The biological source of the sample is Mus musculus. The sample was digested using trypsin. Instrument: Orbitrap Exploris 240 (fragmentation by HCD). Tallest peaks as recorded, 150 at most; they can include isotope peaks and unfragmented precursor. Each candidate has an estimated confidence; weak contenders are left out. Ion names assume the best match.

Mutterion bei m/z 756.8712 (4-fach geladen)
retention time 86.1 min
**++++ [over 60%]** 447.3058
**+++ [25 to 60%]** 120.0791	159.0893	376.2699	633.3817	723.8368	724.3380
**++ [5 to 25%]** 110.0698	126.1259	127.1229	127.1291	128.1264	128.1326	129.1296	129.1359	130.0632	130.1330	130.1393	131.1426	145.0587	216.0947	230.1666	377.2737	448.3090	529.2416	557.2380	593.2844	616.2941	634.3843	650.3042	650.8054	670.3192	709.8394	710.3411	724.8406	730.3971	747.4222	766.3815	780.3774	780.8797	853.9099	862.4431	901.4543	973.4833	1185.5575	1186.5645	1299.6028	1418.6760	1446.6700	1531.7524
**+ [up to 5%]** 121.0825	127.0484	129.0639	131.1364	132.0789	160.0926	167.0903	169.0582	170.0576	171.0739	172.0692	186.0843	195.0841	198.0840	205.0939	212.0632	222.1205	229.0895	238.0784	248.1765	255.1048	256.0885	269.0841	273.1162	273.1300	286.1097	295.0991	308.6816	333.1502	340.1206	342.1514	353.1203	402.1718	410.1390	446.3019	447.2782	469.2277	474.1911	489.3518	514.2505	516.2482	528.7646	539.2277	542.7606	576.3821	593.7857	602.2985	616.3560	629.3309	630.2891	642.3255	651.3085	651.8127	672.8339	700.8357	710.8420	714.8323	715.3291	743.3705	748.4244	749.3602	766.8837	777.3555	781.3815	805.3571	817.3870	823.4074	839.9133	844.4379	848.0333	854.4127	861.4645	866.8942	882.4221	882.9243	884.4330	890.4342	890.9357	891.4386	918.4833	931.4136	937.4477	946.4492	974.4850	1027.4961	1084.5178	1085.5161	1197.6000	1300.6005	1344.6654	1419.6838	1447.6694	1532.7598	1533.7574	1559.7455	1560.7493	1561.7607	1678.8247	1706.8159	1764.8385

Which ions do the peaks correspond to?
imm H = 110.0698, imm F = 120.0791, imm F M+1 = 121.0825, reporter = 126.1259, reporter = 127.1229, reporter = 127.1291, reporter = 128.1264, reporter = 128.1326, internal-GA = 129.0639, reporter = 129.1296, reporter = 129.1359, reporter = 130.1330, reporter = 130.1393, reporter = 131.1364, reporter = 131.1426, b2 = 145.0587, imm W = 159.0893, imm W M+1 = 160.0926, internal-GH-CO = 167.0903, internal-GN = 172.0692, internal-GQ = 186.0843, internal-GH = 195.0841, b3-H2O = 198.0840, internal-FG = 205.0939, b3 = 216.0947, internal-NN = 229.0895, whole tag = 230.1666, internal-GQS-H2O = 255.1048, internal-GQS = 273.1162, internal-GNN = 286.1097, y3-NH3^2 = 308.6816, internal-FGQ = 333.1502, internal-FGH = 342.1514, y1 = 376.2699, y1 M+1 = 377.2737, b5-H2O = 402.1718, y2 = 447.3058, y2 M+1 = 448.3090, internal-PDNF = 474.1911, internal-FRPD = 516.2482, a6 = 529.2416, b6-H2O = 539.2277, b6 = 557.2380, b11^2 = 593.2844, b11^2 M+1 = 593.7857, y3-NH3 = 616.3560, y3 = 633.3817, y3 M+1 = 634.3843, a7 = 642.3255, b12^2 = 650.3042, b12^2 M+1 = 650.8054, b12^2 M+2 = 651.3085, b12^2 M+3 = 651.8127, b7 = 670.3192, b13-H2O^2 = 714.8323, b13-NH3^2 = 715.3291, b13^2 = 723.8368, b13^2 M+1 = 724.3380, b13^2 M+2 = 724.8406, y4-NH3 = 730.3971, y4 = 747.4222, y4 M+1 = 748.4244, b14^2 = 780.3774, b14^2 M+1 = 780.8797, b14^2 M+2 = 781.3815, b8 = 817.3870, y20^3 = 823.4074, y5-NH3 = 844.4379, b15^2 = 853.9099, b15^2 M+1 = 854.4127, y5 = 861.4645, b16^2 = 882.4221, b16^2 M+1 = 882.9243, y6-NH3 = 901.4543, y6 = 918.4833, b17-H2O^2 = 937.4477, b17^2 = 946.4492, b9 = 973.4833, b9 M+1 = 974.4850, b11 = 1185.5575, b11 M+1 = 1186.5645, b12 = 1299.6028, b12 M+1 = 1300.6005, a13 = 1418.6760, a13 M+1 = 1419.6838, b13 = 1446.6700, b13 M+1 = 1447.6694, a14 = 1531.7524, a14 M+1 = 1532.7598, a14 M+2 = 1533.7574, b14 = 1559.7455, b14 M+1 = 1560.7493, b14 M+2 = 1561.7607, a15 = 1678.8247, b15 = 1706.8159

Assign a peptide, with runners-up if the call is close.
#1 SGAFGHLFRPDNFIFGQSGAGNNWAK[TMT6plex] (very high, 98%)

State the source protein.
Tubulin beta-3 chain (Tubb3, Q9ERD7), residues 78 to 103.

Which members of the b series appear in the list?
b2, b3, b6, b7, b8, b9, b11, b12, b13, b14, b15, b16 and b17.

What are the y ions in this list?
y1, y2, y3, y4, y5, y6 and y20.

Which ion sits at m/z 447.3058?
Identity of m/z 447.3058: y2 - the last 2 residues (AK), charge 1+.